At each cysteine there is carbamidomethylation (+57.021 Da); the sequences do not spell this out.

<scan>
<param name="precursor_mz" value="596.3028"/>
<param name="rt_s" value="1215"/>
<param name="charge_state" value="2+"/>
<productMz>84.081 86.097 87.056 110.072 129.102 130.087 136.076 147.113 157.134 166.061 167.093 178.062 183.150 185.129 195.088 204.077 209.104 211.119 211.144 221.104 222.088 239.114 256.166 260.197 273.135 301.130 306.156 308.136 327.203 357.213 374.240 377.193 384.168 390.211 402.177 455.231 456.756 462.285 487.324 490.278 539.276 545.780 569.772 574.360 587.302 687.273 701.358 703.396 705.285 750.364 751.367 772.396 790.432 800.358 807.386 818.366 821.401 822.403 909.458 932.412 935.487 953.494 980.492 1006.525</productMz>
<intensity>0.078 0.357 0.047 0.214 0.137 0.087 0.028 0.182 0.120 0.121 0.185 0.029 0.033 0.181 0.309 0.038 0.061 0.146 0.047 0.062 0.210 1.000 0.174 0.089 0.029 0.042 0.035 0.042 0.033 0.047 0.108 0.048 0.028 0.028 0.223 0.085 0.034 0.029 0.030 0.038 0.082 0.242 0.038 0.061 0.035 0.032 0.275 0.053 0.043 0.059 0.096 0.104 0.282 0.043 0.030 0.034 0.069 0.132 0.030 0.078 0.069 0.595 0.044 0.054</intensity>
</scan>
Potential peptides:
1. THYSESLNLK [0.99]
Chemical formula: C52H82N14O18 | Calculated monoisotopic mass: 1190.5932 Da | Precursor mass error: -1.8 ppm | Explained intensity: 61% | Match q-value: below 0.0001 | Protein match: Aminotransferase class III-fold pyridoxal phosphate-dependent enzyme (GPY51_20275, A0A6L9JP25) | Position in protein: 4-13 | Measured neutral mass: 1190.591 Da
Annotation: 84.081 -> imm K-NH3; 86.097 -> imm L/I; 87.056 -> imm N; 110.072 -> imm H; 129.102 -> y1-H2O+; 130.087 -> y1-NH3+; 136.076 -> imm Y; 147.113 -> y1+; 211.119 -> a2+; 221.104 -> b2-H2O+; 239.114 -> b2+; 260.197 -> y2+; 273.135 -> int(HY-CO); 301.130 -> int(HY); 357.213 -> y3-NH3+; 374.240 -> y3+; 384.168 -> b3-H2O+; 402.177 -> b3+; 487.324 -> y4+; 545.780 -> y9++; 574.360 -> y5+; 587.302 -> precursor-H2O++; 687.273 -> b6-H2O+; 703.396 -> y6+; 705.285 -> b6+; 790.432 -> y7+; 800.358 -> b7-H2O+; 818.366 -> b7+; 932.412 -> b8+; 935.487 -> y8-H2O+; 953.494 -> y8+

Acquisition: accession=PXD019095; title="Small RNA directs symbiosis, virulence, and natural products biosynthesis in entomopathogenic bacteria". The sample was obtained from Photorhabdus laumondii. The study examines how the Hfq-dependent small RNA ArcZ controls specialized metabolite production in entomopathogenic bacteria by base-pairing with the mRNA of the repressor HexA. Label-free proteomics of bacterial cell pellets was used alongside transcriptomics to describe the regulon. The sample was digested using trypsin. For these measurements the instrument was Q Exactive.